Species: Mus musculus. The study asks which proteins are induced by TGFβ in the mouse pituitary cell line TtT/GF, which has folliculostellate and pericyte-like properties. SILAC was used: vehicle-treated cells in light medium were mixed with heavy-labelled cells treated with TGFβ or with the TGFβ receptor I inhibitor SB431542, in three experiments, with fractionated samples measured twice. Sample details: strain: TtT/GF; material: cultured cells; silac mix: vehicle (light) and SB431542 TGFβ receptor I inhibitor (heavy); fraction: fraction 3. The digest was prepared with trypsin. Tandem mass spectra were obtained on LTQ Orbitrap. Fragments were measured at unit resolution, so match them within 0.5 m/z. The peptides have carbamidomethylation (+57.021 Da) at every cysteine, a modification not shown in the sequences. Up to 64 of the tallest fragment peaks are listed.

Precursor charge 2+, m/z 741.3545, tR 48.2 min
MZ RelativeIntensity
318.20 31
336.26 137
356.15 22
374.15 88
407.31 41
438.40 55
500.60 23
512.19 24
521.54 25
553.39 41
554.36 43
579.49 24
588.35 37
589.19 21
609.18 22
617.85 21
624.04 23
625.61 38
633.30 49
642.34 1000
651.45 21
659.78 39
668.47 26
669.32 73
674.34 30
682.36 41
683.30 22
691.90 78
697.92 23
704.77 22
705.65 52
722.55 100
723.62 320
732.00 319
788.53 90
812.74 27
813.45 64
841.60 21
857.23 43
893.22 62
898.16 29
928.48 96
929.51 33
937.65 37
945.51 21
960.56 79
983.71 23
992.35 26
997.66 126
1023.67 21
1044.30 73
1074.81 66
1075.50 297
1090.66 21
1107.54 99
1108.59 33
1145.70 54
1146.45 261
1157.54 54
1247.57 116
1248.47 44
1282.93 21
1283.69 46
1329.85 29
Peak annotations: 438.40 [y4], 553.39 [y5 +D], 682.36 [y6 +E], 813.45 [y7 +M], 928.48 [y8 +D], 1075.50 [y9 +F], 1146.45 [y10 +A], 1283.69 [y11 +H], 642.34 [y11++], 691.90 [y12++ +V], 336.26 [b3 +VVH], 407.31 [b4 +A], 554.36 [b5 +F], 669.32 [b6 +D], 1157.54 [b10], 318.20 [b3-H2O], 651.45 [b6-H2O], 732.00 [prec-H2O++], 683.30 [y6 isotope]
Leading candidate: VVHAFDMEDLGDK[Label:13C(6)] (confidence 0.99)
PTMs: a heavy SILAC label on K13
Chemical formula: C58[13C]6H98N16O22S
Monoisotopic mass: 1480.6964 Da
Bond coverage: 10 of 12
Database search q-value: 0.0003
Protein: CDGSH iron-sulfur domain-containing protein 1 (Cisd1, Q91WS0)
Taxon: Mus musculus
Measured neutral mass: 1480.694 Da
Residues the ladder does not order: G11-K13